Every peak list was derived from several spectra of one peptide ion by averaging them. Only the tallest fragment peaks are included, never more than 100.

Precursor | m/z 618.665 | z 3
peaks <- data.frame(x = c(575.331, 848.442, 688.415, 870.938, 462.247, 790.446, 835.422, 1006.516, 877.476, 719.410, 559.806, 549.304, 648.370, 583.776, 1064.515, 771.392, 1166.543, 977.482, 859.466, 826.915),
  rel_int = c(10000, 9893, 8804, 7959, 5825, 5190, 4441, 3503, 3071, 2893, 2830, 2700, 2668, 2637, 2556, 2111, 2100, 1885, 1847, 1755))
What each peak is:
ion	m/z
y4	462.247
b5	549.304
y5	575.331
b11^2	583.776
b6	648.370
y6	688.415
b7	719.410
y14^2	771.392
b8	790.446
y15-NH3^2	826.915
y15^2	835.422
y7	848.442
b9-H2O	859.466
y16^2	870.938
b9	877.476
y8	977.482
b10	1006.516
y9	1064.515
b11	1166.543
Matches:
1. IAQVHVAASEC(cam)LLDLSK | 99%
Modified residues: carbamidomethylation on C11 | Explained intensity: 97% | Backbone bonds with an ion: 12 of 16 | Stretches of unproven order: V4-H5, D14-K17

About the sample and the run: The sample originates from Zea mays. Peptide fragmentation: CID.